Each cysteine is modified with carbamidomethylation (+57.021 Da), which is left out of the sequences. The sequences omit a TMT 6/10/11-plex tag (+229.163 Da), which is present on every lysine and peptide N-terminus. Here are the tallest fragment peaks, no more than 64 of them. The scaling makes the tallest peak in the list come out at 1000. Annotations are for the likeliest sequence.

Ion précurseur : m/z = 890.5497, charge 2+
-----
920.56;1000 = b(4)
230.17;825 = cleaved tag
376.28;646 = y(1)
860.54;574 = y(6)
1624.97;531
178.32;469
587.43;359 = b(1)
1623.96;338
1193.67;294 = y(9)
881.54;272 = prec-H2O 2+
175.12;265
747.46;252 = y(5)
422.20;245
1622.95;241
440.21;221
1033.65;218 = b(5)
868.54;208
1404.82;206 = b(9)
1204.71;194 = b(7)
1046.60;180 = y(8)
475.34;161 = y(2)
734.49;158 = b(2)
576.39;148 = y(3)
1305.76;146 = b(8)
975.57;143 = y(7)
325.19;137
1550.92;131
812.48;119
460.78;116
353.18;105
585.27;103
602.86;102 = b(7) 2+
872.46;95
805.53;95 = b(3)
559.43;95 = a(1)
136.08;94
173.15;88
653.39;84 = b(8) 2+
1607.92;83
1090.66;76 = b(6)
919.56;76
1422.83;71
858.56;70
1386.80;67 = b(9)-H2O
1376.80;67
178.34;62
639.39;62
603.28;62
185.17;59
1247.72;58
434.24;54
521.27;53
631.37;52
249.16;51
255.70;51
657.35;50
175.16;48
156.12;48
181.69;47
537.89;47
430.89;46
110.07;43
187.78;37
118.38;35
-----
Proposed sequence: KFADIGNTVK (0.99)
Formula: C73[13C]12H141N16[15N]3O21
Precursor mass error: -0.8 ppm
Cleavages seen: 9 of 9
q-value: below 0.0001
Taxon: Homo sapiens
Order not shown by the fragments: none

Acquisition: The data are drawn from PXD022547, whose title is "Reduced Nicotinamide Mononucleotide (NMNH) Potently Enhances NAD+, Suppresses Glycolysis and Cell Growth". Organism of origin: Homo sapiens. Experimental condition: material: cultured cells. Digestion of the proteins employed trypsin. The spectra come from Orbitrap Fusion Lumos, and fragmentation was by HCD.